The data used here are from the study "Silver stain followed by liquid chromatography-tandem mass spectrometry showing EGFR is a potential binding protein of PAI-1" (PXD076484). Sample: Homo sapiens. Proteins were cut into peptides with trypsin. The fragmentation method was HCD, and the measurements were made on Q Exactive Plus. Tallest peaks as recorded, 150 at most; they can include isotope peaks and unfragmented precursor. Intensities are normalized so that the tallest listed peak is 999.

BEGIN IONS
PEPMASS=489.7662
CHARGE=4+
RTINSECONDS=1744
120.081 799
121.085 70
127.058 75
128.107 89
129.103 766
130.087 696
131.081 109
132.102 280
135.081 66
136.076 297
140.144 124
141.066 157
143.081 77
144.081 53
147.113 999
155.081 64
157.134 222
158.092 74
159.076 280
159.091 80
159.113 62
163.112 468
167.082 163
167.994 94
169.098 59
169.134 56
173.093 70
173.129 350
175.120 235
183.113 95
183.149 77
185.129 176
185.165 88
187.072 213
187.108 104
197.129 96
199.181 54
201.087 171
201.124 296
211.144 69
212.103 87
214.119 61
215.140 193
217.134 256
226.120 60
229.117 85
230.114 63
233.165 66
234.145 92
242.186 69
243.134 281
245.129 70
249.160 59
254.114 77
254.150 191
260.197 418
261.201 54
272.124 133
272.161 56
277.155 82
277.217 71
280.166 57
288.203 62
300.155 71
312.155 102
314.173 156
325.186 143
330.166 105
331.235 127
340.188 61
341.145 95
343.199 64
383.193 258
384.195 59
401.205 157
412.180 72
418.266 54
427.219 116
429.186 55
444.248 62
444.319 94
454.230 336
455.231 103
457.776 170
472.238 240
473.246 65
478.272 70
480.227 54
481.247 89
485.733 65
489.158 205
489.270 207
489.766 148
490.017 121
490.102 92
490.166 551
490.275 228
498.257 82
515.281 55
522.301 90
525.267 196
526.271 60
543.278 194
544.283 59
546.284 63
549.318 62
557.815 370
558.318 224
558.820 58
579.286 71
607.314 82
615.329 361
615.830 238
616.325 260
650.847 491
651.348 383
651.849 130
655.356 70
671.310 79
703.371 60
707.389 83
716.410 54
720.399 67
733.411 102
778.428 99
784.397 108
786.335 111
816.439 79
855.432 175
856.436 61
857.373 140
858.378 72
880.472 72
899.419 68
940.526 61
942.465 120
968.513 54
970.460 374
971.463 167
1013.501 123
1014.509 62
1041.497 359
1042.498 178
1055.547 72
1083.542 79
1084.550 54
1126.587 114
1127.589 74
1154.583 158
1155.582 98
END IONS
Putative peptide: ASLEAAIADAEQRGELAIK [secure, 99%]
Calculated monoisotopic mass: 1955.0324 Da
Bond coverage: 14 of 18
Order taken from the database: A1-S2, Q12-E15
Peak labels: 129.103 is y1-H2O; 130.087 is y1-NH3; 131.081 is a2; 141.066 is b2-H2O; 147.113 is y1; 159.076 is b2; 242.186 is y2-H2O; 254.114 is internal-EAA-H2O; 254.150 is b3-H2O; 260.197 is y2; 261.201 is y2 iso1; 272.124 is internal-EAA; 272.161 is b3; 300.155 is internal-IAD; 312.155 is internal-SLE-H2O; 314.173 is internal-LEA; 330.166 is internal-SLE; 331.235 is y3; 383.193 is b4-H2O; 384.195 is b4-H2O iso1; 401.205 is b4; 444.248 is a5; 444.319 is y4; 454.230 is b5-H2O; 455.231 is b5-H2O iso1; 457.776 is y8++; 472.238 is b5; 473.246 is b5 iso1; 489.766 is precursor++++; 490.017 is precursor++++ iso1; 515.281 is a6; 522.301 is y9++; 525.267 is b6-H2O; 526.271 is b6-H2O iso1; 543.278 is b6; 544.283 is b6 iso1; 557.815 is y10++; 558.318 is y10++ iso1; 558.820 is y10++ iso2; 615.329 is y11++; 615.830 is y11++ iso1; 650.847 is y12++; 651.348 is y12++ iso1; 651.849 is y12++ iso2; 707.389 is y13++; 778.428 is y15++